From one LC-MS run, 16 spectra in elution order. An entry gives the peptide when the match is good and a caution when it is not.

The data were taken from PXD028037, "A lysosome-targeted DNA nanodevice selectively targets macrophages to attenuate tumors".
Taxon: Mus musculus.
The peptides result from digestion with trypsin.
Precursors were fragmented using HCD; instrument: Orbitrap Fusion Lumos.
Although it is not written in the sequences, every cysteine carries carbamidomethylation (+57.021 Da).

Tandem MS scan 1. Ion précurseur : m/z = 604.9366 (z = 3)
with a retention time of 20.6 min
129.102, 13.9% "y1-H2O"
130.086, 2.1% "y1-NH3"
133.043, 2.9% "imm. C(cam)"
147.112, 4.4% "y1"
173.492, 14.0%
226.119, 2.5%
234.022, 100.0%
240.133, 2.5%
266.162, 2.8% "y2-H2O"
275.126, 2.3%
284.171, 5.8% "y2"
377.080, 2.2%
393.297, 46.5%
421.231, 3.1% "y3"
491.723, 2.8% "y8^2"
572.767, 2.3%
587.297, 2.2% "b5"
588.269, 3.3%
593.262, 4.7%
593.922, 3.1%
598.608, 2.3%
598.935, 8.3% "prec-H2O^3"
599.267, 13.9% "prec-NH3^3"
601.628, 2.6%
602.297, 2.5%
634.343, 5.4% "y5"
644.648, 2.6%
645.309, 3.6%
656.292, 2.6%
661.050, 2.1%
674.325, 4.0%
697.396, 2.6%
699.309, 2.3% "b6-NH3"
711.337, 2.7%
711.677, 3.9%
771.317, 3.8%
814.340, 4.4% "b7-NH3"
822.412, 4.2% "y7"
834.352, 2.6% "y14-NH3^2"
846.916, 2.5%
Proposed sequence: QGLKCEDCGMNVHHK - 99%
Precursor mass error: +0.8 ppm | Explained intensity: 27% | Bonds covered: 7 of 14 | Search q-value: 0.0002

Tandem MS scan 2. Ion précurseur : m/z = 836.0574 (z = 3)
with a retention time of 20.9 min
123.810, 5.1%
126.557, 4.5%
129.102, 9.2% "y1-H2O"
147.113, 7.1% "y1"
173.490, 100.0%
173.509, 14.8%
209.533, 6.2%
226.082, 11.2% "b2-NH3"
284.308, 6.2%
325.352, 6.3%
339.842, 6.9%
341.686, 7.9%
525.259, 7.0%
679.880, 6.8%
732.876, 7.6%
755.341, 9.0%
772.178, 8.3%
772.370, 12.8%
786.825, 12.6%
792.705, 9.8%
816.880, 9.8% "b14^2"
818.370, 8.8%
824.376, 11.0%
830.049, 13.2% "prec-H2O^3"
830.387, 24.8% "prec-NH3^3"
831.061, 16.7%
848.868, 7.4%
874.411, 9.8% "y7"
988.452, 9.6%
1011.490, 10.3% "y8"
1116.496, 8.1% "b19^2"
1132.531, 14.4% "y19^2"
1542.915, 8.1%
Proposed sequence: NQSESHKQAEENLHDQVQEQK - 90%
Precursor mass error: +0.9 ppm | Explained intensity: 29% | Bonds covered: 5 of 20 | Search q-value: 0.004

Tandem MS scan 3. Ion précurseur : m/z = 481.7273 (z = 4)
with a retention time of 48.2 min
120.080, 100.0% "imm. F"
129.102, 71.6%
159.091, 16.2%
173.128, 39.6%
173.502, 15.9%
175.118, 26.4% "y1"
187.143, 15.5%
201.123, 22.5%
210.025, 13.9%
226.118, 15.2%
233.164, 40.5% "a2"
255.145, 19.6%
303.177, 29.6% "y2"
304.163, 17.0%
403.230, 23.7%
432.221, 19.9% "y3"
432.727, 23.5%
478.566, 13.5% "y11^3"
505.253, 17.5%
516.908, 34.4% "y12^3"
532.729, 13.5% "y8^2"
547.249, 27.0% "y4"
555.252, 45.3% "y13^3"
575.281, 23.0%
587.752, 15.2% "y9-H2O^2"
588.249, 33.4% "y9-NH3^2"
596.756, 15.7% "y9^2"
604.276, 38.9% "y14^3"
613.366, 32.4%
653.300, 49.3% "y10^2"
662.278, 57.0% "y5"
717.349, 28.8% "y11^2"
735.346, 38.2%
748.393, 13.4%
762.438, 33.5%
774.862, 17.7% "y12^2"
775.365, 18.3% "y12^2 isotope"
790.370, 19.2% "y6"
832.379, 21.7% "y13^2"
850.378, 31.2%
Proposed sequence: LFDDKLQNCKDDEQR - 99%
Precursor mass error: +0.4 ppm | Explained intensity: 58% | Bonds covered: 13 of 14 | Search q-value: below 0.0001

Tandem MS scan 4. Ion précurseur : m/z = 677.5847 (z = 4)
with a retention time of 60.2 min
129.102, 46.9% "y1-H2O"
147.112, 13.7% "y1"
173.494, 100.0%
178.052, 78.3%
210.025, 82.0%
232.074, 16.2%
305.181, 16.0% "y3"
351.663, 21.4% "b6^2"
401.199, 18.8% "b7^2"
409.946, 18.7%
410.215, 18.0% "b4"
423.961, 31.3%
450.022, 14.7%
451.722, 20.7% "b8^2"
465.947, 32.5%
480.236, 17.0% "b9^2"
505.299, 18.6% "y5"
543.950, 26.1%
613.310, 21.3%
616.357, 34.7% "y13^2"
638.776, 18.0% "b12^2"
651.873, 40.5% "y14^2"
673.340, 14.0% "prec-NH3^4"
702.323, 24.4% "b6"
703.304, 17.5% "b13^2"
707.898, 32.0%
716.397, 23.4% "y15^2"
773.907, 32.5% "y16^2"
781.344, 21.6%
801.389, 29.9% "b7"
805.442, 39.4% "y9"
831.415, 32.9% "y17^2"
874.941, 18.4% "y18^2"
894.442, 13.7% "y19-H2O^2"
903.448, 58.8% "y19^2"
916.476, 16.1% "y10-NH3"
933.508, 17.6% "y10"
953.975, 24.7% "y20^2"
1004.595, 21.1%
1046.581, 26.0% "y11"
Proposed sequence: SKGHYEVTGSDDEAGKLQGSGVSLASK - 99%
Precursor mass error: +0.0 ppm | Explained intensity: 58% | Bonds covered: 16 of 26 | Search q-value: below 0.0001

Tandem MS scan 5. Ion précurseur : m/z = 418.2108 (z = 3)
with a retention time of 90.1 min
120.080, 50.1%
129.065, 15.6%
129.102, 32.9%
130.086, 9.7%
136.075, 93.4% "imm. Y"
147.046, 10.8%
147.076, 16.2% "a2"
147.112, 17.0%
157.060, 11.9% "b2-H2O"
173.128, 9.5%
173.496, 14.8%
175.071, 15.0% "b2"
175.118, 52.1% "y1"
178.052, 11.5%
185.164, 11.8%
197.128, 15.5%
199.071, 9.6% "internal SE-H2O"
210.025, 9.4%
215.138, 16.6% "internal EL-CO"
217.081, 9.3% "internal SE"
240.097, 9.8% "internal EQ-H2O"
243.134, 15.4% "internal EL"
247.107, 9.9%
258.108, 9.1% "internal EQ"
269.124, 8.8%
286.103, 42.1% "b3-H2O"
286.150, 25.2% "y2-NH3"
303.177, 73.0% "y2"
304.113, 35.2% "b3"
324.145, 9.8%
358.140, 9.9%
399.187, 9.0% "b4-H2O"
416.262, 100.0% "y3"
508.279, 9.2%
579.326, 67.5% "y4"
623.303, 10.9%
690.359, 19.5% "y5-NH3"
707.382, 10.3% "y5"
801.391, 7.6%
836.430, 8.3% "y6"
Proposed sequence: SSELEQYLQR - 99%
Precursor mass error: +0.8 ppm | Explained intensity: 70% | Bonds covered: 8 of 9 | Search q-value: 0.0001

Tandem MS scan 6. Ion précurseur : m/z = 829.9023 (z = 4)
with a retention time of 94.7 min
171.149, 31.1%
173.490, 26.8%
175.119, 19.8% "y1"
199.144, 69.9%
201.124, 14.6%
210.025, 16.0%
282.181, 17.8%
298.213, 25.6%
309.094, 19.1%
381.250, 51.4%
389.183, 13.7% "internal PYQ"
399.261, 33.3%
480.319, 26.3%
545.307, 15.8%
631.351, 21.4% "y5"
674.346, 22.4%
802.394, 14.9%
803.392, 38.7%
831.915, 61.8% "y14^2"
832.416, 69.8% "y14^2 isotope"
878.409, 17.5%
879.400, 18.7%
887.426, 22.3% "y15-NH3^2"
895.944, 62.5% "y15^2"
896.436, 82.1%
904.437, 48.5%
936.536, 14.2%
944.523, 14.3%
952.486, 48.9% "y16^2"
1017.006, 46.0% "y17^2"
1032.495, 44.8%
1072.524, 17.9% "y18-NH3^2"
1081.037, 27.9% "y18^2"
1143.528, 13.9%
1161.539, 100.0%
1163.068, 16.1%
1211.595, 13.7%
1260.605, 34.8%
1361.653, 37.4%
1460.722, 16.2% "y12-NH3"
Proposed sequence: QHIAETESPYQELQGQRPEVYSDLNTQR - 90%
Precursor mass error: +1.4 ppm | Explained intensity: 33% | Bonds covered: 7 of 27 | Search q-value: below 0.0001
Further peaks fit a co-eluting peptide: VVVTVEQTEEELQR/2 at m/z 829.93, with b2 = 199.144 | b3 = 298.213 | b4 = 399.261 | y4 = 545.307 | y5 = 674.346 | y6 = 803.392 | y7 = 904.437 | y8 = 1032.495 | y9 = 1161.539 | y10 = 1260.605 | y11 = 1361.653

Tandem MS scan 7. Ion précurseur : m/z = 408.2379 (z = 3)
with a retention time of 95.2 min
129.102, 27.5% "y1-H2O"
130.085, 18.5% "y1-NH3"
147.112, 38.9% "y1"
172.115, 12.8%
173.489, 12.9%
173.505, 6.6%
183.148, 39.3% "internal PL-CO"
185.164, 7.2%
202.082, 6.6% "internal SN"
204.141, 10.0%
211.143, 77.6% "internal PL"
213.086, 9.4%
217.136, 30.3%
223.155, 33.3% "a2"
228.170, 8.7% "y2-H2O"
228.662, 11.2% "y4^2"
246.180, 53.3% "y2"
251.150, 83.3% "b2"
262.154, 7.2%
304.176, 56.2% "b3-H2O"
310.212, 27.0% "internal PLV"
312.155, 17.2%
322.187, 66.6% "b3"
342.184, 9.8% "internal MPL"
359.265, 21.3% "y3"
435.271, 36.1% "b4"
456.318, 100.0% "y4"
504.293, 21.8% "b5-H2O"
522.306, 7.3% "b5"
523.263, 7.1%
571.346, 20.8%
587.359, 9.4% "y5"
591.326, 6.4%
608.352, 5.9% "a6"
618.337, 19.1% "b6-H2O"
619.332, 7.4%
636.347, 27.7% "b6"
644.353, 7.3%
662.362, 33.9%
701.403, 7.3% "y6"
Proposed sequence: HLAISNMPLVK - 99%
Precursor mass error: +1.2 ppm | Explained intensity: 81% | Bonds covered: 9 of 10 | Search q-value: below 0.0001

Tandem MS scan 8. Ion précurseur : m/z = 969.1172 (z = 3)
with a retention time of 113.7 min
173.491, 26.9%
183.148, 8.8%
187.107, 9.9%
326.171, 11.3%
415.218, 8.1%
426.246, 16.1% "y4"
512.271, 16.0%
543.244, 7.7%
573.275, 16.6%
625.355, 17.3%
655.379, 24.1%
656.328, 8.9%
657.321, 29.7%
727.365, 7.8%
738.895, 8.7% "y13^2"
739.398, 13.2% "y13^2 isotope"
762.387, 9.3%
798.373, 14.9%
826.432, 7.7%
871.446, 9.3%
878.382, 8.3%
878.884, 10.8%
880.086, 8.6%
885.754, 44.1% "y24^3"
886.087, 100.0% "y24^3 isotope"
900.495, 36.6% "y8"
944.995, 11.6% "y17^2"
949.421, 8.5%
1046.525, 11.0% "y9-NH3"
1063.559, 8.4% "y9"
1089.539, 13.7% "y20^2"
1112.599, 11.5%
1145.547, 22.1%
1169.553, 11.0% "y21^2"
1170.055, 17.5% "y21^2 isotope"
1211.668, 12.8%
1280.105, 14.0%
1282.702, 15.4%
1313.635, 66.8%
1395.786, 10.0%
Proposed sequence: YSPGYCSSDSPLDSPTKYPTLYPPGR - 90%
Precursor mass error: +0.7 ppm | Explained intensity: 41% | Bonds covered: 8 of 25 | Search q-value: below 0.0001
Further peaks fit a co-eluting peptide: SVIDPIPAPVGDSNVDSGAK/2 at m/z 969.50, with b2 = 187.107 | b4 = 415.218 | b5 = 512.271 | b6 = 625.355 | y10 = 949.421 | y12 = 1145.547 | y14 = 1313.635

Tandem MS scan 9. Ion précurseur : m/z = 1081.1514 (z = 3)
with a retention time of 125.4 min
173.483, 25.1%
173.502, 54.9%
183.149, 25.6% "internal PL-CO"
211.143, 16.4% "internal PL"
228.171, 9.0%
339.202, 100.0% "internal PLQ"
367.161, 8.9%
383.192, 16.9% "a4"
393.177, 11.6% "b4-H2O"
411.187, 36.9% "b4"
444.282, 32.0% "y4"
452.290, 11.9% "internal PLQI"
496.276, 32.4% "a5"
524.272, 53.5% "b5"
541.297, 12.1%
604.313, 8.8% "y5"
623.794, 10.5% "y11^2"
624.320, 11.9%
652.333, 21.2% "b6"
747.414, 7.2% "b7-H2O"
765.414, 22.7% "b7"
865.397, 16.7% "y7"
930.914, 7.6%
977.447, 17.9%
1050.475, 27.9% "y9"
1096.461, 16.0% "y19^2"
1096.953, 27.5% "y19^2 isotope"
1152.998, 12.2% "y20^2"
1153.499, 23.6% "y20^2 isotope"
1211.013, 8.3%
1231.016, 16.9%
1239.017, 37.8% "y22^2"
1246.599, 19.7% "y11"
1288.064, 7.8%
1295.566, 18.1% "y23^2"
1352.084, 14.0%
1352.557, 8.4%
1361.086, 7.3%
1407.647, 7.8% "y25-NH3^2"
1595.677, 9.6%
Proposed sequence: [-17.0265]-QTTPLQIGDIGCDQHTSCPVGQTCCPSLK - 90%
Precursor mass error: +0.5 ppm | Explained intensity: 74% | Bonds covered: 11 of 28 | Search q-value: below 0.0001

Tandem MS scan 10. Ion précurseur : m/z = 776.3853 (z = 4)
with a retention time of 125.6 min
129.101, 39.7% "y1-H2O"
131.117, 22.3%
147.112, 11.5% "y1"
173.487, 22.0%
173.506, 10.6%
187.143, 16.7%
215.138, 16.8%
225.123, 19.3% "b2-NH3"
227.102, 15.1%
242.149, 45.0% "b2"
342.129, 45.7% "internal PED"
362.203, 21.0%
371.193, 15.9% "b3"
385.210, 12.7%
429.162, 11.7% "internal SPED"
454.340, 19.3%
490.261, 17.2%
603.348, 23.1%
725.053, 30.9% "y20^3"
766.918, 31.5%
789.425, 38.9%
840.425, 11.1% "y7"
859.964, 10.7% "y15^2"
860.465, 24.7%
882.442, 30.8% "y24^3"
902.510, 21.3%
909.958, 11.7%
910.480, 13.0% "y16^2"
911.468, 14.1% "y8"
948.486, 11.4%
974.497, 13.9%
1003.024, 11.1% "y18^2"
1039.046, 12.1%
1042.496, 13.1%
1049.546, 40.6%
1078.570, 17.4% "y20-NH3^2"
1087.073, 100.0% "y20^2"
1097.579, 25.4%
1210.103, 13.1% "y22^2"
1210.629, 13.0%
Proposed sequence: LQESPEDMPAGQTPHTIVLFAHNDLVDK - 90%
Precursor mass error: -0.2 ppm | Explained intensity: 49% | Bonds covered: 11 of 27 | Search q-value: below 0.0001

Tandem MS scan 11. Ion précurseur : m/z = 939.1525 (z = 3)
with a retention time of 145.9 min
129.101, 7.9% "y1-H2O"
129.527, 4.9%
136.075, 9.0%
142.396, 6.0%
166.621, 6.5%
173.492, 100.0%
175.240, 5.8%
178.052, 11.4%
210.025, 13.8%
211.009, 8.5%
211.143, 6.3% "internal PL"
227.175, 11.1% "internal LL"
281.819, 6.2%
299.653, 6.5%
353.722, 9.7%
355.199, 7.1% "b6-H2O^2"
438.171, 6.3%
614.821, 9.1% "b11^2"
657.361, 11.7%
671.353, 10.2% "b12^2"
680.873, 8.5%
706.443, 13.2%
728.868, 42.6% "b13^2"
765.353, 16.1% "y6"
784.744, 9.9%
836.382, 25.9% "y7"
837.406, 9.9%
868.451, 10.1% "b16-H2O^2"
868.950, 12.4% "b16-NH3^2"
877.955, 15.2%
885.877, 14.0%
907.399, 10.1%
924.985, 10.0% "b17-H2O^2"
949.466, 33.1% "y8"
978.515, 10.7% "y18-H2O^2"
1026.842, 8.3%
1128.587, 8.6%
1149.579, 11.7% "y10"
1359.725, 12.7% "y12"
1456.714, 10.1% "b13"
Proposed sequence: KAIEREDVETGLDPLSLLATECVEK - 90%
Precursor mass error: +1.3 ppm | Explained intensity: 45% | Bonds covered: 7 of 24 | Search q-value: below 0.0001

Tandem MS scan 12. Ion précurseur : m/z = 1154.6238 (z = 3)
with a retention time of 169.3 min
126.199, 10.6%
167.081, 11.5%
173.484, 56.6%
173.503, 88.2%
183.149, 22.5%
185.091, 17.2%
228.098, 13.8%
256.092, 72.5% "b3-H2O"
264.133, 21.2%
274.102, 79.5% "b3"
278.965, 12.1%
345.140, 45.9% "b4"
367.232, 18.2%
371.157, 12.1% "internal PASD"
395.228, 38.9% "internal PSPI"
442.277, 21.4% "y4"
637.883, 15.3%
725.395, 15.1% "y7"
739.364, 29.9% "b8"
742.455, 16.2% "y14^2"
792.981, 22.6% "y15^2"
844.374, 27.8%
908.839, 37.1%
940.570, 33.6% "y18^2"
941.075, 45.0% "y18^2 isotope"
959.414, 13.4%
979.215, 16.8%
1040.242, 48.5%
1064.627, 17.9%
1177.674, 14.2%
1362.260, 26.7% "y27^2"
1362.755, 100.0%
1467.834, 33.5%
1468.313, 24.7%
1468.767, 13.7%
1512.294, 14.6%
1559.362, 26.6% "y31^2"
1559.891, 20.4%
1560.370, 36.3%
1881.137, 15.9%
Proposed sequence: DSAAPSPIPASDSLSADPVVTPLPLPLKPGEPGLR - 60%

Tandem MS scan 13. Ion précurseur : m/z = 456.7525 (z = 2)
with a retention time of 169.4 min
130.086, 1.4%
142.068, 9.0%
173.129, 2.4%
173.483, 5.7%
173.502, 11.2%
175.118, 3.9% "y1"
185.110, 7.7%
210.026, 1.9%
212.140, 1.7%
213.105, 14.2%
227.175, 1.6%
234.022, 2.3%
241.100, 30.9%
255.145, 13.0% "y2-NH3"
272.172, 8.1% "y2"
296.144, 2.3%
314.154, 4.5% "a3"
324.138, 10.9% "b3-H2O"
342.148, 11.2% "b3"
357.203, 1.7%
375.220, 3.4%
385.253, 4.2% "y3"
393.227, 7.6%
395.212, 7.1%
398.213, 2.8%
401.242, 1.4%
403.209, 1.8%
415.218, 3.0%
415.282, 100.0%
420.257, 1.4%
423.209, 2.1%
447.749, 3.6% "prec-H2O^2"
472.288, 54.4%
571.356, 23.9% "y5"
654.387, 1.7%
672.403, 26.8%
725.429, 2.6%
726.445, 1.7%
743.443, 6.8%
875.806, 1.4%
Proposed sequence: [+42.0106]-MAPSVLPR - 85% / [+42.0106]-MAPVSLPR - 10%
These differ by one swap of neighbours.
Precursor mass error: +0.6 ppm | Explained intensity: 21% | Bonds covered: 4 of 7 | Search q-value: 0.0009

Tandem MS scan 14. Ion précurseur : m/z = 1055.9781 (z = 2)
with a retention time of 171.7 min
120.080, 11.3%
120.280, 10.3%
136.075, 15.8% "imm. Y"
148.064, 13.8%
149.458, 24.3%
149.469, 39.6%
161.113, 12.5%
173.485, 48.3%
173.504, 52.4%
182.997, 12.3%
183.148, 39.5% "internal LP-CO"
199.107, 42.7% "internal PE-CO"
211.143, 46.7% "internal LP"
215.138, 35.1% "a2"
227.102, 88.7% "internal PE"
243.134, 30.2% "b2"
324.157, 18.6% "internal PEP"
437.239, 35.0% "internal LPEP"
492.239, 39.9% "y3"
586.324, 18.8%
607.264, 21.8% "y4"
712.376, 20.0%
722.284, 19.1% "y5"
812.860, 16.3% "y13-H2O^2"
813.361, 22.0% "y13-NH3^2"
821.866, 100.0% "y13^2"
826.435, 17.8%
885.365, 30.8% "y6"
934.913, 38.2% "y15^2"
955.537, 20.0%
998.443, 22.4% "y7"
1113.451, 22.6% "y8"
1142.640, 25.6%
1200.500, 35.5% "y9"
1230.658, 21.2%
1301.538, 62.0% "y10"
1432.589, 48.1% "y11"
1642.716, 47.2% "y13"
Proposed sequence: ELPEPLMTSDLYDDWMR - 99%
Precursor mass error: +1.4 ppm | Explained intensity: 72% | Bonds covered: 11 of 16 | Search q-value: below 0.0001

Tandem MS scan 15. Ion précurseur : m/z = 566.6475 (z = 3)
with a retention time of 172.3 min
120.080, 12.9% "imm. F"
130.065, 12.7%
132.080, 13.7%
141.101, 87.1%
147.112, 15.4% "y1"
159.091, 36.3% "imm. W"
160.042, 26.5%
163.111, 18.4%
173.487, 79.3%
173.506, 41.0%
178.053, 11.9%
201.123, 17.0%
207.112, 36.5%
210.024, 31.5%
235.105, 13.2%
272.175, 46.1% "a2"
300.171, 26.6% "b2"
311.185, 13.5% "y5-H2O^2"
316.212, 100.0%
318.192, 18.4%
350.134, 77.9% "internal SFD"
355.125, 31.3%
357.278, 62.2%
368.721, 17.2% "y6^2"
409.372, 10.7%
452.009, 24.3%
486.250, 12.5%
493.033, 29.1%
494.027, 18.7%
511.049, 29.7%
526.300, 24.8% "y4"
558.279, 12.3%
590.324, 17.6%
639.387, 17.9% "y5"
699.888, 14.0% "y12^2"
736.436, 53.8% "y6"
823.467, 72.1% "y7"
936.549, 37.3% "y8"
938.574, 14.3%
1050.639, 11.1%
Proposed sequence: IWSFDLLSPLHELK - 99%
Precursor mass error: +1.1 ppm | Explained intensity: 37% | Bonds covered: 7 of 13 | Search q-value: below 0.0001

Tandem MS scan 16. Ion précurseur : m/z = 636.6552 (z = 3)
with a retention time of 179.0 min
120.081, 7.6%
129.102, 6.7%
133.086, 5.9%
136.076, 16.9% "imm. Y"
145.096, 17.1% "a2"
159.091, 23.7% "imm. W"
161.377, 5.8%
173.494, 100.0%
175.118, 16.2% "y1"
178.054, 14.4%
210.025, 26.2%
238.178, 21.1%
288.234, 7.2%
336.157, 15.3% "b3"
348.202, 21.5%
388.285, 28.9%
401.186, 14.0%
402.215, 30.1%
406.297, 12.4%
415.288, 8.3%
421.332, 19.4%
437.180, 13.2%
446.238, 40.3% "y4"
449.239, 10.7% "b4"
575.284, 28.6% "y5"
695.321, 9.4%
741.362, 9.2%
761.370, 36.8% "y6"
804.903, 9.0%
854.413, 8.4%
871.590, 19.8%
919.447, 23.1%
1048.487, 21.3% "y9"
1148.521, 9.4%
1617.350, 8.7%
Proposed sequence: TAYILQAVESAWEGVDR - 90%
Precursor mass error: +0.7 ppm | Explained intensity: 34% | Bonds covered: 7 of 16 | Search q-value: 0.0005